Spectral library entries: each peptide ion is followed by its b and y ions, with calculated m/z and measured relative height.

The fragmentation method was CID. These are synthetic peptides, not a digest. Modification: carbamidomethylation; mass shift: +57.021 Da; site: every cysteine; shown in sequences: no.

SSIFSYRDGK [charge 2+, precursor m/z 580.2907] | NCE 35
```
    (175.071 20) [b2]
    (204.134 300) [y2]
    (288.155 100) [b3]
    (319.161 50) [y3]
    (363.182 20) [y6^2]
    (435.224 40) [b4]
    (436.717 390) [y7^2]
    (475.262 110) [y4]
    (493.259 410) [y8^2]
    (522.256 30) [b5]
    (536.775 150) [y9^2]
    (638.326 300) [y5]
    (725.358 769) [y6]
    (841.420 80) [b7]
    (872.426 869) [y7]
    (956.447 999) [b8]
    (985.510 80) [y8]
    (1013.469 70) [b9]
```

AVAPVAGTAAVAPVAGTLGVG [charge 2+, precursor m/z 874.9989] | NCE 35
```
    (438.271 40) [b5]
    (503.282 10) [y6]
    (509.308 20) [b6]
    (566.330 10) [b7]
    (574.320 30) [y7]
    (667.377 100) [b8]
    (738.414 130) [b9]
    (770.441 280) [y9]
    (809.452 120) [b10]
    (841.478 999) [y10]
    (908.520 889) [b11]
    (940.546 90) [y11]
    (979.557 250) [b12]
    (1011.583 70) [y12]
    (1082.620 30) [y13]
    (1175.678 50) [b14]
    (1183.668 10) [y14]
    (1240.690 20) [y15]
    (1246.715 30) [b15]
    (1311.727 80) [y16]
    (1404.785 10) [b17]
    (1507.848 20) [y18]
```

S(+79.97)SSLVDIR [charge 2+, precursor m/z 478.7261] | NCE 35
```
    (175.119 260) [y1]
    (251.653 20) [y4^2]
    (288.203 999) [y2]
    (342.070 50) [b3]
    (351.711 20) [y6^2]
    (403.230 659) [y3]
    (455.154 40) [b4]
    (502.298 659) [y4]
    (554.222 210) [b5]
    (615.382 150) [y5]
    (669.249 390) [b6]
    (782.333 300) [b7]
```

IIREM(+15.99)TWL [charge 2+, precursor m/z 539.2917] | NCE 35
```
    (227.175 50) [b2]
    (318.181 90) [y2]
    (330.181 10) [b5^2]
    (380.705 200) [b6^2]
    (383.277 80) [b3]
    (419.229 40) [y3]
    (426.208 140) [y6^2]
    (473.744 999) [b7^2]
    (482.750 130) [y7^2]
    (512.319 60) [b4]
    (659.354 130) [b5]
    (695.307 30) [y5]
    (760.402 220) [b6]
    (851.408 160) [y6]
    (946.482 180) [b7]
    (964.492 30) [y7]
```

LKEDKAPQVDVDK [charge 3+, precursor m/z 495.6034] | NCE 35
```
    (147.113 40) [y1]
    (242.186 40) [b2]
    (243.632 20) [b4^2]
    (262.140 40) [y2]
    (288.155 20) [y5^2]
    (307.679 40) [b5^2]
    (343.198 70) [b6^2]
    (361.208 230) [y3]
    (371.229 10) [b3]
    (391.724 210) [b7^2]
    (400.711 999) [y7^2]
    (436.230 110) [y8^2]
    (455.753 220) [b8^2]
    (476.235 340) [y4]
    (486.256 150) [b4]
    (505.287 30) [b9^2]
    (557.791 50) [y10^2]
    (562.801 180) [b10^2]
    (575.304 380) [y5]
    (612.335 40) [b11^2]
    (614.351 90) [b5]
    (622.312 110) [y11^2]
    (669.849 230) [b12^2]
    (685.388 380) [b6]
    (686.359 180) [y12^2]
    (703.362 150) [y6]
    (782.441 10) [b7]
    (800.415 170) [y7]
    (871.452 40) [y8]
```

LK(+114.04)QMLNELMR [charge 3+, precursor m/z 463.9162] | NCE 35
```
    (175.119 90) [y1]
    (242.648 80) [b3^2]
    (274.647 40) [y4^2]
    (306.159 450) [y2]
    (308.168 80) [b4^2]
    (331.668 310) [y5^2]
    (356.229 390) [b2]
    (364.710 749) [b5^2]
    (388.210 100) [y6^2]
    (419.243 599) [y3]
    (421.731 270) [b6^2]
    (453.730 40) [y7^2]
    (484.288 50) [b3]
    (486.253 500) [b7^2]
    (517.760 150) [y8^2]
    (542.795 190) [b8^2]
    (548.286 370) [y4]
    (608.315 50) [b9^2]
    (615.328 360) [b4]
    (638.829 90) [y9^2]
    (662.329 999) [y5]
    (728.412 240) [b5]
    (775.413 30) [y6]
    (842.455 40) [b6]
```

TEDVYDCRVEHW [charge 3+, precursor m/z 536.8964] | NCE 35
```
    (205.097 20) [y1]
    (231.098 90) [b2]
    (346.124 30) [b3]
    (443.703 150) [y6^2]
    (445.193 30) [b4]
    (501.217 20) [y7^2]
    (582.748 150) [y8^2]
    (632.282 60) [y9^2]
    (689.796 999) [y10^2]
    (702.796 50) [b11^2]
    (723.283 20) [b6]
    (754.317 30) [y11^2]
```

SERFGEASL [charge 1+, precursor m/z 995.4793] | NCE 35
```
    (373.183 150) [b3]
    (520.251 40) [b4]
    (577.273 120) [b5]
    (623.304 50) [y6]
    (706.315 929) [b6]
    (777.353 140) [b7]
    (779.405 999) [y7]
    (864.385 250) [b8]
    (908.447 30) [y8]
```

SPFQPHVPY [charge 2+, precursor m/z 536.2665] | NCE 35
```
    (185.092 20) [b2]
    (258.134 100) [y4^2]
    (279.134 999) [y2]
    (332.160 40) [b3]
    (347.669 40) [b6^2]
    (370.690 460) [y6^2]
    (378.202 60) [y3]
    (397.203 50) [b7^2]
    (444.224 230) [y7^2]
    (445.730 90) [b8^2]
    (460.219 240) [b4]
    (492.751 120) [y8^2]
    (515.261 150) [y4]
    (612.314 250) [y5]
    (694.331 70) [b6]
    (740.373 30) [y6]
    (793.399 939) [b7]
    (887.441 80) [y7]
```